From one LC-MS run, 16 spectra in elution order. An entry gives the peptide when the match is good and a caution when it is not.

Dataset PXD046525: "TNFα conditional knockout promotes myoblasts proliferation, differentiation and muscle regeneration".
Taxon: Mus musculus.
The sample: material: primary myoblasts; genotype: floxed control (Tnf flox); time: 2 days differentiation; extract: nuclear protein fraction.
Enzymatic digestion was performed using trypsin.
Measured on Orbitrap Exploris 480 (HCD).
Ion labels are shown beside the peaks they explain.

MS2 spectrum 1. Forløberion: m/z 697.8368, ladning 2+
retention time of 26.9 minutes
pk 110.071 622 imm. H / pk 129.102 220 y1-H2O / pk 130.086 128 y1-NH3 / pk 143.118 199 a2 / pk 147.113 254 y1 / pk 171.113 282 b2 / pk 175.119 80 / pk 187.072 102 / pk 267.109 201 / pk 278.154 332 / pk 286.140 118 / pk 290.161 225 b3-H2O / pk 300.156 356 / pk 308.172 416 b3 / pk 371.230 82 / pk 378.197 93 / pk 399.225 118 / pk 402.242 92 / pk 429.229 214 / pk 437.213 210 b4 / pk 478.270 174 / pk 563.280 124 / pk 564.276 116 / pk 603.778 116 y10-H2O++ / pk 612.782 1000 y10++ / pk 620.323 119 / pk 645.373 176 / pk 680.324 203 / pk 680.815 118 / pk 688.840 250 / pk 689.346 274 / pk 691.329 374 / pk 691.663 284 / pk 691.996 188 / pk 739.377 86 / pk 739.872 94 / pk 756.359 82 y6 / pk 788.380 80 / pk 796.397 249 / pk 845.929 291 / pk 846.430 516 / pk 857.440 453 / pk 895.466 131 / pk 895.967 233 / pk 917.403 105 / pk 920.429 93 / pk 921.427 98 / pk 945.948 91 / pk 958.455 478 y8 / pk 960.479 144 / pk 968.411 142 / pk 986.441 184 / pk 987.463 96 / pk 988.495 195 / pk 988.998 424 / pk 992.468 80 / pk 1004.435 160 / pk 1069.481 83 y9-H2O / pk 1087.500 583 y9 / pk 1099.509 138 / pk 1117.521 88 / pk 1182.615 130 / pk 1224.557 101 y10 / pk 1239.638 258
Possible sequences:
- GIHETTFN(deam)SIM(ox)K (confidence 0.55)

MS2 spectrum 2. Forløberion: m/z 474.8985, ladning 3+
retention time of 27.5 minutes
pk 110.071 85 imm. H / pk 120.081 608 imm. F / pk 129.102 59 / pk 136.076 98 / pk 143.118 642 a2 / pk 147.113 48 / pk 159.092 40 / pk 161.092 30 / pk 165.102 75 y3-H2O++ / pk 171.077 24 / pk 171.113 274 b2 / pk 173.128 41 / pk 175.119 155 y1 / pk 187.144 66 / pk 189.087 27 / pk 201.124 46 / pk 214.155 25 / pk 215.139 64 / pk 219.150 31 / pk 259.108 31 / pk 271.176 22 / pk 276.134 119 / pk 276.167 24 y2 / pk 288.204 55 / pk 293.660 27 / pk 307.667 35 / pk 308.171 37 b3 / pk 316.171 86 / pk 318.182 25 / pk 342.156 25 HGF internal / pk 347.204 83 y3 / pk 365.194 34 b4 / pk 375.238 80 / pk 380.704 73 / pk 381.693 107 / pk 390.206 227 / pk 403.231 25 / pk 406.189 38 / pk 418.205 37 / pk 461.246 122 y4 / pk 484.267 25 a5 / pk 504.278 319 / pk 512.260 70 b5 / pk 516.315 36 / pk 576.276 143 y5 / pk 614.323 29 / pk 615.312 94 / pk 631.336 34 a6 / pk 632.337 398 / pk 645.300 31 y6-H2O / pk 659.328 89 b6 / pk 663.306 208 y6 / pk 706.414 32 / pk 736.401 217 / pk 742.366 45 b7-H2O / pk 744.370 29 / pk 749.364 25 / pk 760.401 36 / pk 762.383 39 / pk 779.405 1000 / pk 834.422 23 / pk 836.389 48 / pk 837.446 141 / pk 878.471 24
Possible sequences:
- AVHGFFTSN(deam)NATR (confidence 0.98)
Chemical formula: C62H91N19O20
Calculated monoisotopic mass: 1421.6688 Da
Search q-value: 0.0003
Protein match: 26S proteasome non-ATPase regulatory subunit 3 (Psmd3, P14685)

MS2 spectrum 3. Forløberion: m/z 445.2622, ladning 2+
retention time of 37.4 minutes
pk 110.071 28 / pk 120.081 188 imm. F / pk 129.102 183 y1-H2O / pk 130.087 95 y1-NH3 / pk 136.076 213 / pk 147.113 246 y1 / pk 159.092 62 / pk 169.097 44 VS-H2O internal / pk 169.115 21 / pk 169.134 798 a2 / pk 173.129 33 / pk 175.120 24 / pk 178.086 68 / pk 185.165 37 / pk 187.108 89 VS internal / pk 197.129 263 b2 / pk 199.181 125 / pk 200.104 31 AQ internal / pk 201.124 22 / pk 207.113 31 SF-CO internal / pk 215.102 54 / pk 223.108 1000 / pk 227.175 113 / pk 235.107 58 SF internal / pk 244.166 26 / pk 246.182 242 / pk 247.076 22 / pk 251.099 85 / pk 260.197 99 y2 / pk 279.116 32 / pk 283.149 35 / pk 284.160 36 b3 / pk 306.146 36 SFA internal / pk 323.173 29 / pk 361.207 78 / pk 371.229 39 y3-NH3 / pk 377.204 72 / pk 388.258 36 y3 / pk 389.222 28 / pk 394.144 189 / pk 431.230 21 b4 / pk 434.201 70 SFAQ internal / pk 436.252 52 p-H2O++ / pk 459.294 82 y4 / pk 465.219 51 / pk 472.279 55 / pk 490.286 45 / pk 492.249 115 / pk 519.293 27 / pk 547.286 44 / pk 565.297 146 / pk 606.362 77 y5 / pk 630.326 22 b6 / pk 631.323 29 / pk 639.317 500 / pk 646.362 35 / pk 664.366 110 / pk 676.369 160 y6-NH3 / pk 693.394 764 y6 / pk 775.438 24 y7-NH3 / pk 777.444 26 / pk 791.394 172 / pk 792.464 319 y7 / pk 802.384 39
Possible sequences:
- PVSFAQLK (confidence 0.99)
Chemical formula: C42H68N10O11
Calculated monoisotopic mass: 888.5069 Da
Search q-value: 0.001
Protein match: Leucine-rich repeat-containing protein 59 (Lrrc59, Q922Q8)

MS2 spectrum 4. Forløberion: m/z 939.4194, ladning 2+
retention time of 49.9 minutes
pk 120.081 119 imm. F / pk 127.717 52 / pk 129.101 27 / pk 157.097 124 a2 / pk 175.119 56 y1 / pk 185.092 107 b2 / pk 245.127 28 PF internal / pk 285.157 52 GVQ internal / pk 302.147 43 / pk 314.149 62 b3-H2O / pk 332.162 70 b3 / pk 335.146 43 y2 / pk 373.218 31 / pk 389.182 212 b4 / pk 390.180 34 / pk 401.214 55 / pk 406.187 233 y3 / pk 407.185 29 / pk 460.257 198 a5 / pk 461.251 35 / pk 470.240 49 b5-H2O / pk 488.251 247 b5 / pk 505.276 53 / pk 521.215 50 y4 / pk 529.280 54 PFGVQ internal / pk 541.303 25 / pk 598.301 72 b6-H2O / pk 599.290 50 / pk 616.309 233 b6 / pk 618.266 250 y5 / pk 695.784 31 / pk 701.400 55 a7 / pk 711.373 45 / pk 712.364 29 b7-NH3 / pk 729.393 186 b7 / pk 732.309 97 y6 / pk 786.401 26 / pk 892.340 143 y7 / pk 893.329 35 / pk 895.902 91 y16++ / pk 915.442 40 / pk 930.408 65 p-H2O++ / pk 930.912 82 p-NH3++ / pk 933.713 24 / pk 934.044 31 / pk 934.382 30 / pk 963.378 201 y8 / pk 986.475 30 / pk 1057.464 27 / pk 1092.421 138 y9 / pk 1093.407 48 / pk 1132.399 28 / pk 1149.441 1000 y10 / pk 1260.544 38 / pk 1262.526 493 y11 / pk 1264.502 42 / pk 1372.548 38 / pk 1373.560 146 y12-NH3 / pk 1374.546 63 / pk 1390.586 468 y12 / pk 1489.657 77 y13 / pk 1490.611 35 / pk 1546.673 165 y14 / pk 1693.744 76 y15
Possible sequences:
- SPFGVQIGEAC(cam)NPN(deam)AC(cam)R (confidence 0.99)
Chemical formula: C77H120N24O27S2
Calculated monoisotopic mass: 1876.8196 Da
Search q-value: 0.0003
Protein match: Filamin-B (Flnb, Q80X90)

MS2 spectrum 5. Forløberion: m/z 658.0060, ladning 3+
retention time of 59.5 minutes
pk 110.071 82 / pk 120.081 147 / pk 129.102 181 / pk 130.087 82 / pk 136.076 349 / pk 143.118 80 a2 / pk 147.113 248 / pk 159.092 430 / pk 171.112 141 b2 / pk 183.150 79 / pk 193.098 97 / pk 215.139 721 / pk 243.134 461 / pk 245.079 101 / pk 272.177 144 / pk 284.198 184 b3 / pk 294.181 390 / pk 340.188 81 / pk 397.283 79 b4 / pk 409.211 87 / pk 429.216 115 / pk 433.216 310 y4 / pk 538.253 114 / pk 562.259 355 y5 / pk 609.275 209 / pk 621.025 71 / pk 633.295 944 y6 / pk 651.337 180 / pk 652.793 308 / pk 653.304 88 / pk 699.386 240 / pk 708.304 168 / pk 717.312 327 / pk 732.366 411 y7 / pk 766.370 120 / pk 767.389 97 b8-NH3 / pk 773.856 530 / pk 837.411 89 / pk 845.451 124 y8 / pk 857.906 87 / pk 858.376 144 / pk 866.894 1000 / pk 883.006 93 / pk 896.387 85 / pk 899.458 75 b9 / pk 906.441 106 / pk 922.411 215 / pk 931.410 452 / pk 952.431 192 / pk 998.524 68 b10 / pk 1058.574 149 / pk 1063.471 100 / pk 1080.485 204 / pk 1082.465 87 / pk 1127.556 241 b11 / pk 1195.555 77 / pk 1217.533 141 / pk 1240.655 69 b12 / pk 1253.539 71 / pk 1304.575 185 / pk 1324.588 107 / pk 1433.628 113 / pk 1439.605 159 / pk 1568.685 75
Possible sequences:
- AVLLQGSN(deam)DVELVAEGNSR (confidence 0.90)
- AVLLQ(deam)GSNDVELVAEGNSR (confidence 0.05)
Chemical formula: C82H138N24O32
Calculated monoisotopic mass: 1970.9909 Da
Protein match: Collagen alpha-2(I) chain (Col1a2, Q01149)

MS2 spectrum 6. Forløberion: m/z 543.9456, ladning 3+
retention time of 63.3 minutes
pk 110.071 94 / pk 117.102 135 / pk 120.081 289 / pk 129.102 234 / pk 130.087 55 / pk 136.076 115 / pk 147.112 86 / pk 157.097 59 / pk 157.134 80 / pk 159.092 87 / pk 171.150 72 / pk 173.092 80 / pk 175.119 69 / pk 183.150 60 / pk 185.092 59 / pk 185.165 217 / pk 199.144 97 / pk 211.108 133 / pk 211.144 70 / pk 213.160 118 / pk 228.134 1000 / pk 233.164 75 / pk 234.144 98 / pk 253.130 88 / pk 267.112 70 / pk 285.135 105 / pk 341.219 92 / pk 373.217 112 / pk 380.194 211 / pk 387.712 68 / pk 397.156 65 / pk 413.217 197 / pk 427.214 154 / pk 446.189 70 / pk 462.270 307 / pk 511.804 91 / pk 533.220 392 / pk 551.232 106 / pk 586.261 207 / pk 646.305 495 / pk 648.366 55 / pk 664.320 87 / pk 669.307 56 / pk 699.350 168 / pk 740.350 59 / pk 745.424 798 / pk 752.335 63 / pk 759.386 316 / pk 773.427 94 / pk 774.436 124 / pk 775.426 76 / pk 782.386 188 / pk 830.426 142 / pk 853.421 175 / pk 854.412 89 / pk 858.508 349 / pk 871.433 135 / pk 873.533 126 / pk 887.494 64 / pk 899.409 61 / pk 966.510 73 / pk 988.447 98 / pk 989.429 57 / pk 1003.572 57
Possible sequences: no reliable match

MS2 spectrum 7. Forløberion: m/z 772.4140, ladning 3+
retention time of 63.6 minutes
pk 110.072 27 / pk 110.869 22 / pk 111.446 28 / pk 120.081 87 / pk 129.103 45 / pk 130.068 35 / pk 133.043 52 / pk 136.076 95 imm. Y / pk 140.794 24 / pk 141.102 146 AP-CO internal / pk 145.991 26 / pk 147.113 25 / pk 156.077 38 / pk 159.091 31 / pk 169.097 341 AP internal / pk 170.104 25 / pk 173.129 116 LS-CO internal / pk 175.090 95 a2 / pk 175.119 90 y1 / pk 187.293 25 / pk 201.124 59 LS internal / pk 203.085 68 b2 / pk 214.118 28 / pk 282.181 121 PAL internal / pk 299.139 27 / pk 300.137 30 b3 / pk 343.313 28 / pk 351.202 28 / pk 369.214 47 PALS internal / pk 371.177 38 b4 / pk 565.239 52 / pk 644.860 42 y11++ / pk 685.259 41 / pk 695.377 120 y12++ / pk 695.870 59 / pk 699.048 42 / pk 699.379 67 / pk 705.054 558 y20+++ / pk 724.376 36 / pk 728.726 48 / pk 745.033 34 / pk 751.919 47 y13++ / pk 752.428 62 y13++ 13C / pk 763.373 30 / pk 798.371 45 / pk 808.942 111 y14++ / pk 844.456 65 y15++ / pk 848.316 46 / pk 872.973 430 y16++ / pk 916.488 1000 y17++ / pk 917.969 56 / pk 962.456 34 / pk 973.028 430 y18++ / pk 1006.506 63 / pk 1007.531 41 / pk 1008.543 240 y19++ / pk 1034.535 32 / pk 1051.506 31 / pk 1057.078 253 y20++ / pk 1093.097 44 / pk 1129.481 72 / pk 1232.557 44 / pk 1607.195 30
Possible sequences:
- MAPALSGANLTSPR(me2)VPLSAYDR (confidence 0.80)

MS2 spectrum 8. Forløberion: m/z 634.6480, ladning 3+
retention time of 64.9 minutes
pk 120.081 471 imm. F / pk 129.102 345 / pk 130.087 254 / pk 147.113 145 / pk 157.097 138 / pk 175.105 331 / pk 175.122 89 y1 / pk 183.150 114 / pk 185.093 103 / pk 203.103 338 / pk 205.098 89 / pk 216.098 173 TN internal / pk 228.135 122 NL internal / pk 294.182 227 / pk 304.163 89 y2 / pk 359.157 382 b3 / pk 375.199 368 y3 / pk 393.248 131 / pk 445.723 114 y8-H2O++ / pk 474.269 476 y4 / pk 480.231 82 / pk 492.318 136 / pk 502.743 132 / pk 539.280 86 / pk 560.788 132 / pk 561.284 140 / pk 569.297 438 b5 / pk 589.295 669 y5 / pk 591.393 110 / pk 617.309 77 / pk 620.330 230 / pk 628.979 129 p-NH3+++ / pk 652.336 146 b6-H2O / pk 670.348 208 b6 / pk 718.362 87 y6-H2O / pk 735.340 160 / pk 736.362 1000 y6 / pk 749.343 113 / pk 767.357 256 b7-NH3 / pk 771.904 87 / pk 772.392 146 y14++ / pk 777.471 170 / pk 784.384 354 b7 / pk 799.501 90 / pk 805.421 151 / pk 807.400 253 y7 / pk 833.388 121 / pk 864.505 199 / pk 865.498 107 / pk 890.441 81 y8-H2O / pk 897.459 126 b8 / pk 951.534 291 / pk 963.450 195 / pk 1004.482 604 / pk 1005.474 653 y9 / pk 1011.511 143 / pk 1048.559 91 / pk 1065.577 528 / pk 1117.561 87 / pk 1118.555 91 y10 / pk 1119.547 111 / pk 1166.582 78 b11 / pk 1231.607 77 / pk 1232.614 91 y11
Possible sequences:
- KDDPLTNLN(-nh3)TAFDVAER (confidence 0.70)

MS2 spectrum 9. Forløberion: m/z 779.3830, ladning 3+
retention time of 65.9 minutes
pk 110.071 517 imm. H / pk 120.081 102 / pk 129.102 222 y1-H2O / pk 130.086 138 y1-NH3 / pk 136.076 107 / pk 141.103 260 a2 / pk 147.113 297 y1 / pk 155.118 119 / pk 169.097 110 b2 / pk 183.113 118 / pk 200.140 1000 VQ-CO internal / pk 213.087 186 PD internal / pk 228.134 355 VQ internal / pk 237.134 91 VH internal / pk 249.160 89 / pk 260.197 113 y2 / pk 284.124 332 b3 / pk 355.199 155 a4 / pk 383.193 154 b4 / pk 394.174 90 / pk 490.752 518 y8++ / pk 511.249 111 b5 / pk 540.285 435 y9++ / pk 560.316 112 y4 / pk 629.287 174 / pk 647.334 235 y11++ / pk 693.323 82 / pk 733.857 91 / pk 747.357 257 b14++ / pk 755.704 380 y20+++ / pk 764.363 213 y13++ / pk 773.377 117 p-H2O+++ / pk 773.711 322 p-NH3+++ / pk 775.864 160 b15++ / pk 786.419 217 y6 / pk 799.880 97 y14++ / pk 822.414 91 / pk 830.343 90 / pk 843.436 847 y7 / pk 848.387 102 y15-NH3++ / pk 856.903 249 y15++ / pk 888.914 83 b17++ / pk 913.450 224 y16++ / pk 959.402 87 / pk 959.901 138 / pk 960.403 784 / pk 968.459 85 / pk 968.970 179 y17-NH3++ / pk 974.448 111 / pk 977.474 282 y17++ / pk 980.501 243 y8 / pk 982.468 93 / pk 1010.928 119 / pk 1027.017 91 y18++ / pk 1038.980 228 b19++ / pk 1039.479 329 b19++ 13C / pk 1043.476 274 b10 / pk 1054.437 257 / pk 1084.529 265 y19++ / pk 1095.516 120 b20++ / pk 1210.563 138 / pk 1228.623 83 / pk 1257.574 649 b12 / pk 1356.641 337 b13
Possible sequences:
- APDVQLNAPDVDVHGPEWNLK with a sodium ion in place of a proton (+21.982 Da); the site is not settled (confidence 0.90)
Protein match: AHNAK nucleoprotein (Ahnak, E9Q616)

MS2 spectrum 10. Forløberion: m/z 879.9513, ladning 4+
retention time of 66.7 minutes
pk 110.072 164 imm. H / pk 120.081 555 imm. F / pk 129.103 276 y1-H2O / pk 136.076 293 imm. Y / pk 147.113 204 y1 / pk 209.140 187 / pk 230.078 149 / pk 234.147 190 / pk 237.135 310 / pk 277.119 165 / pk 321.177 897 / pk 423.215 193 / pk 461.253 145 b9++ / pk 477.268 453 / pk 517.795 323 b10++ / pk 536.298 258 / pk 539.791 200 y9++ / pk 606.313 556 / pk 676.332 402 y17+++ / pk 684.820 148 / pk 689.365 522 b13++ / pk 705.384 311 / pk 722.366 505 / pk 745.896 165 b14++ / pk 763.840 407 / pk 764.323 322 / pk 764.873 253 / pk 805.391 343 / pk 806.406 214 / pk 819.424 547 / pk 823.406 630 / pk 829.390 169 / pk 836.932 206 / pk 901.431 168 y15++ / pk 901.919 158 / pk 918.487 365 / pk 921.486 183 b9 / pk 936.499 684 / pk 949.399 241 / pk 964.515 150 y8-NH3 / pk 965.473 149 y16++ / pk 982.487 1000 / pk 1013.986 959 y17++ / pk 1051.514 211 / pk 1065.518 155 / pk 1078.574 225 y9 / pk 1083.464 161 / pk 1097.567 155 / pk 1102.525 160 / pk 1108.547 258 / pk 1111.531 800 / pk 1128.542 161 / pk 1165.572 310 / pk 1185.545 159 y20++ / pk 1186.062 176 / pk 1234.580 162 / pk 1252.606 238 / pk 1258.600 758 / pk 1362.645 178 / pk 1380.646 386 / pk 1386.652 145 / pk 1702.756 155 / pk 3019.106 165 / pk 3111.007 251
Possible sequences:
- KPGYHAPVALLN(deam)DIPQSTEQYDPFAEHRPPK (confidence 0.75)
- KPGYHAPVALLNDIPQSTEQYDPFAEHRPPK isolated at M+1 (confidence 0.05)

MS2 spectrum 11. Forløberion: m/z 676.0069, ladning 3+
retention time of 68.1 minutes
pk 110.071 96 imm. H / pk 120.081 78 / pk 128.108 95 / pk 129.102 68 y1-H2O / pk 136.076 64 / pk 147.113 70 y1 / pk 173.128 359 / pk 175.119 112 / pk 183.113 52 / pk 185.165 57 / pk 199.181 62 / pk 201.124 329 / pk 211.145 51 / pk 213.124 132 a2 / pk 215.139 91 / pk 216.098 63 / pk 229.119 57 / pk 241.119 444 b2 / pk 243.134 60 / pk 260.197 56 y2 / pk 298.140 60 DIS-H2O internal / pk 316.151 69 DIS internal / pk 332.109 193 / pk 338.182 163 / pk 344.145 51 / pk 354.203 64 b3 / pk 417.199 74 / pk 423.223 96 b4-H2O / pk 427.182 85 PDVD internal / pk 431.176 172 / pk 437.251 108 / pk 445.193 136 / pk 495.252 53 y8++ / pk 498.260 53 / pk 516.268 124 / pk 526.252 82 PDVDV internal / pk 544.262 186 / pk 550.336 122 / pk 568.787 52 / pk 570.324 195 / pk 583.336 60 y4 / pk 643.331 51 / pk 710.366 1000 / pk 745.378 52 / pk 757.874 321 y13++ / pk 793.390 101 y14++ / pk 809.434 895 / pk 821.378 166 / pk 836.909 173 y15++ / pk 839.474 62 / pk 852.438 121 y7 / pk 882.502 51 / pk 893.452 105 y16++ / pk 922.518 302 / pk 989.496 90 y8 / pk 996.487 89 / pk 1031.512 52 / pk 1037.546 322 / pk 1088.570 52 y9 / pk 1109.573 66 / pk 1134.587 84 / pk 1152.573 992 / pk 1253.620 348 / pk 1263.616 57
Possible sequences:
- (+26)-VDISAPDVDVHGPDWHLK (confidence 0.80)

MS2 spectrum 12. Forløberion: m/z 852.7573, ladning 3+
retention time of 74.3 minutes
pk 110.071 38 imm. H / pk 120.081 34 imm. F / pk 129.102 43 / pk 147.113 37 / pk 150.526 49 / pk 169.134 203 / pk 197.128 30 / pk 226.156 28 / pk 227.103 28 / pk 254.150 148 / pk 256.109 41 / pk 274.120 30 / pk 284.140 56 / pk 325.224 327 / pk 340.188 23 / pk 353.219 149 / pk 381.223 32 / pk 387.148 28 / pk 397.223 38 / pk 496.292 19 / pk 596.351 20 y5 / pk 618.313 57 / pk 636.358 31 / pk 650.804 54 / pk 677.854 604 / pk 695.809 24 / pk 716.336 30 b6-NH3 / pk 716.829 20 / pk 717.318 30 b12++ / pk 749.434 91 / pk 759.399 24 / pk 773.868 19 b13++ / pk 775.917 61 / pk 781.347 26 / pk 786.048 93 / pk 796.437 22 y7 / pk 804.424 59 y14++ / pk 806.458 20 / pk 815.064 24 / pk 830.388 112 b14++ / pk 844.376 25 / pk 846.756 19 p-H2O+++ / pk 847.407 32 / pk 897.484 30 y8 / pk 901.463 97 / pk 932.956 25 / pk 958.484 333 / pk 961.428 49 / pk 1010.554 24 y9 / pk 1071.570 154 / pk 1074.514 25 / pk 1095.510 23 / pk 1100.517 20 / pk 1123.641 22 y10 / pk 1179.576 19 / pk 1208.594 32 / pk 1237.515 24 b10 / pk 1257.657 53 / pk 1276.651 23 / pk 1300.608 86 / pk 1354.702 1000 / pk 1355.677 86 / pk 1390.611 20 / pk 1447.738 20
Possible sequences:
- DQLQTFSEEHPVLLTEAPLNPR with a sodium ion in place of a proton (+21.982 Da); the site is not settled (confidence 0.30)

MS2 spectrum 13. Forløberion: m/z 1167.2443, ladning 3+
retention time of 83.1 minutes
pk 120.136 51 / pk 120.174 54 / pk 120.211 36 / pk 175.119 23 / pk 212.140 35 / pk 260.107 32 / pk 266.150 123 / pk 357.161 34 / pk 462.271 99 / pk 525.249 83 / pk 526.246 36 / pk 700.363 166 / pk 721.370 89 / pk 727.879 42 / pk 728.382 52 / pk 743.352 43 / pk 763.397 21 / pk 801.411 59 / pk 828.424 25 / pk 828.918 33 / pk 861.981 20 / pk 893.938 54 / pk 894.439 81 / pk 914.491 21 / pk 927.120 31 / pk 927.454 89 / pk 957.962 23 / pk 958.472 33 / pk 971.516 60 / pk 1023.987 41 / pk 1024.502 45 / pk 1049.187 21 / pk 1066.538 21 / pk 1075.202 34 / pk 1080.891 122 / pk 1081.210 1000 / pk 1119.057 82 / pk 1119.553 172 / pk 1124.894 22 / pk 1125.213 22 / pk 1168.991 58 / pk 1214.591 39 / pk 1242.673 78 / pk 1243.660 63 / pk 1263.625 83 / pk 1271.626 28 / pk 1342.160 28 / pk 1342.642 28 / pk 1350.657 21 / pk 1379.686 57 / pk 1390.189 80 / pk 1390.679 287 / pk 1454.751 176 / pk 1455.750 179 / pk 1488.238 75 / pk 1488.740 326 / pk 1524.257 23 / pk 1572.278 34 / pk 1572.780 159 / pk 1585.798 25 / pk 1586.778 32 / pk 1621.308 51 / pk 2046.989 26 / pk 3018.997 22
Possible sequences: none found

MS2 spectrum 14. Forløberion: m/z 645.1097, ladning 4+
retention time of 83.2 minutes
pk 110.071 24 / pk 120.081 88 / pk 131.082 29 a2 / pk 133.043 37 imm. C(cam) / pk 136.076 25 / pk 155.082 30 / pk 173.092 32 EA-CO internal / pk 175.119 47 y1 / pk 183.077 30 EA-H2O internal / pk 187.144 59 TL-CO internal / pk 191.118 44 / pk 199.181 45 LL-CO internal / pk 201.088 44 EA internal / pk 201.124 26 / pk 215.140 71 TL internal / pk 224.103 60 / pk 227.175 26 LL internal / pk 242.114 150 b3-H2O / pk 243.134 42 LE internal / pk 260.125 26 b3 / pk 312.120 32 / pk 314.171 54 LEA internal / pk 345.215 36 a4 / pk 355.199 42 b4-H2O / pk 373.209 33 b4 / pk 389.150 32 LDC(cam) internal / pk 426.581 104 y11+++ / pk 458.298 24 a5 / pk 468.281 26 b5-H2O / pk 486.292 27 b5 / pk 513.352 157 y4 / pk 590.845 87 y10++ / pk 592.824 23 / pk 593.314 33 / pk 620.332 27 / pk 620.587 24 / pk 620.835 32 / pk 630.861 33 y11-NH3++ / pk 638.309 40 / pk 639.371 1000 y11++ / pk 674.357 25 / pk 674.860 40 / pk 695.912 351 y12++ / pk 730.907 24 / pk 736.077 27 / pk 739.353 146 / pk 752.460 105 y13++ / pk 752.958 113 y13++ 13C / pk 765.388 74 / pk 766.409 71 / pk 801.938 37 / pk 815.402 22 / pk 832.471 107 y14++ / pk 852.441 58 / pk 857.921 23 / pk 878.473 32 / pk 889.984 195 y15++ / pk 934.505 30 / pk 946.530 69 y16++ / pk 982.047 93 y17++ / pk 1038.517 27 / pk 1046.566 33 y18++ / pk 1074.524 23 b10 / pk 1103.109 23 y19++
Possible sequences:
- GTTLLEALDC(cam)ILPPTRPTDKPLR (confidence 0.99)
Chemical formula: C113H193N31O35S
Calculated monoisotopic mass: 2576.3996 Da
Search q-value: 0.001
Protein match: Elongation factor 1-alpha 1 (Eef1a1, P10126)

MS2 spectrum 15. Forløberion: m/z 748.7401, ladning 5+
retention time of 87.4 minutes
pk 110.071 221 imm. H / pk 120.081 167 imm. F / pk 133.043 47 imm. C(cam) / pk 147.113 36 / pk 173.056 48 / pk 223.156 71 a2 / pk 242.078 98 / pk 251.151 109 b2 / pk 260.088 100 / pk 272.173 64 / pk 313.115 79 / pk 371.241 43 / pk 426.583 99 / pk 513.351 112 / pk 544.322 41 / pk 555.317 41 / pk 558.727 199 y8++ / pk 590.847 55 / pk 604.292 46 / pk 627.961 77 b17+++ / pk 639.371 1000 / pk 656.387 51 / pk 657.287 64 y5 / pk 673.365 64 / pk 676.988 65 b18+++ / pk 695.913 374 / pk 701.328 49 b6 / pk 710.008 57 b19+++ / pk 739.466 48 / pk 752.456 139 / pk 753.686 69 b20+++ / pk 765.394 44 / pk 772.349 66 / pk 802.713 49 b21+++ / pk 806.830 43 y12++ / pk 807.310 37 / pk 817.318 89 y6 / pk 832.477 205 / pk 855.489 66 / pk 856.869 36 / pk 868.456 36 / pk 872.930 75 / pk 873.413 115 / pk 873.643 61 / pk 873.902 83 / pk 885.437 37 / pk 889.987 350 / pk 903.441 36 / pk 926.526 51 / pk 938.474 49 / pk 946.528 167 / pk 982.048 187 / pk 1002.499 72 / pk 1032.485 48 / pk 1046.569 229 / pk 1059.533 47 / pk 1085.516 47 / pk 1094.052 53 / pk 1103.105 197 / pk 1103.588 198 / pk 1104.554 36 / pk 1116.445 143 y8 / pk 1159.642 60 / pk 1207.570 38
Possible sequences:
- HLYTADMFTHGIQSAAHFVMFFAP(ox)WC(cam)GHC(cam)QR (confidence 0.25)
- HLYTADMFTHGIQSAAHFVMFFAPW(ox)C(cam)GHC(cam)QR (confidence 0.15)

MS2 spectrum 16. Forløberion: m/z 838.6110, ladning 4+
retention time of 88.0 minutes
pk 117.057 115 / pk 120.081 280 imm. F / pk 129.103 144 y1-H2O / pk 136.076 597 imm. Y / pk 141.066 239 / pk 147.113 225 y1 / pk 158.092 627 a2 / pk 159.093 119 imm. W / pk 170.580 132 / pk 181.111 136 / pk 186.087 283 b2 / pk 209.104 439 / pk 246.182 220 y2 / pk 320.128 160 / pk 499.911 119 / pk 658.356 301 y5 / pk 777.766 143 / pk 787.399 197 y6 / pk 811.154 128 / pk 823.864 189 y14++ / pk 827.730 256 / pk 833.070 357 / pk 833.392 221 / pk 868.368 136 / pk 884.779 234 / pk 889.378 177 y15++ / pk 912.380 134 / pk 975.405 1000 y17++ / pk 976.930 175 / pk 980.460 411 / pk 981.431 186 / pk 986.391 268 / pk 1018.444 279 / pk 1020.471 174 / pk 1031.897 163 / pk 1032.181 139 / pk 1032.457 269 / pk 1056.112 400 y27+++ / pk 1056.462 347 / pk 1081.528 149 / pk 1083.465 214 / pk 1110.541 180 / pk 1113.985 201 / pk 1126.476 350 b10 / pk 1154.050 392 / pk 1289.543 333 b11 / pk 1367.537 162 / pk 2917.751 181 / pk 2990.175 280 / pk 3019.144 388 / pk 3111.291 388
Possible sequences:
- NADGFIDLEEYIGDMYSHDGNADEPEWVK and a sodium ion in place of a proton (+21.982 Da), position not fixed by the fragments (confidence 0.40)